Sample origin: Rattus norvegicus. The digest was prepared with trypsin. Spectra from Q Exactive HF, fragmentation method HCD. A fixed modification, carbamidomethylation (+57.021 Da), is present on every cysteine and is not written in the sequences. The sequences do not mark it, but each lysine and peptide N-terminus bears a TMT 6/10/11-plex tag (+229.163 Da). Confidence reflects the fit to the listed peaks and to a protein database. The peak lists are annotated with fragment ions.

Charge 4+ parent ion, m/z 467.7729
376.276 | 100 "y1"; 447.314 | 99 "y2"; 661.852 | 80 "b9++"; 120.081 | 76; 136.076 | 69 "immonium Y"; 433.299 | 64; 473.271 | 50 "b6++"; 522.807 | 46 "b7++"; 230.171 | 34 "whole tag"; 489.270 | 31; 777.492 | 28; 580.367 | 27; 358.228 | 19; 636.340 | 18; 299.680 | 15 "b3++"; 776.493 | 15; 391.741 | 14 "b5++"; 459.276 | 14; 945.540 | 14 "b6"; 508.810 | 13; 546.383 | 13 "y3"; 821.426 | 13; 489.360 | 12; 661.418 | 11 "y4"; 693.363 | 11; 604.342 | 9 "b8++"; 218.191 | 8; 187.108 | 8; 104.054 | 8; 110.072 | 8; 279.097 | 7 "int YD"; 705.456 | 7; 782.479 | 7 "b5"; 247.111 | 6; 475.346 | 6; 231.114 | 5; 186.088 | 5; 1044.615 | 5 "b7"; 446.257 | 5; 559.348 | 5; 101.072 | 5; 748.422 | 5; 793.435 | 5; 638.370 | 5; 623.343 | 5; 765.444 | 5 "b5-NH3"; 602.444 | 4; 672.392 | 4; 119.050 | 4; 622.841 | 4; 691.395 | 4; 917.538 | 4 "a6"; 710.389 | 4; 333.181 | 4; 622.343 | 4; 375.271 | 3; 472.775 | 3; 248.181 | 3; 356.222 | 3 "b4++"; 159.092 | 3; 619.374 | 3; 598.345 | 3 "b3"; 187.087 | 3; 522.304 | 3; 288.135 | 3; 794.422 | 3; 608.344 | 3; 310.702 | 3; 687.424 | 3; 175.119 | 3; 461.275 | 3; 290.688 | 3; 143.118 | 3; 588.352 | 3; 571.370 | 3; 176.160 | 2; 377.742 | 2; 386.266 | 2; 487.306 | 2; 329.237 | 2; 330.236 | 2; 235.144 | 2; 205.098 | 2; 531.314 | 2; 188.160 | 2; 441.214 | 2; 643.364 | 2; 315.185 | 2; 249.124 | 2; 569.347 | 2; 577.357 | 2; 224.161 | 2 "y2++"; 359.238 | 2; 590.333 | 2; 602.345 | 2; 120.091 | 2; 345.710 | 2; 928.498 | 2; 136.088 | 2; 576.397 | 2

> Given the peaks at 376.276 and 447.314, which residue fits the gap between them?
The gap amounts to 71.038; the matching residue is alanine (A) at residue mass 71.037.

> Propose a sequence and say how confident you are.
RPDIAYVYDVAK, 99%

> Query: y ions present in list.
y1, y2, y3 and y4.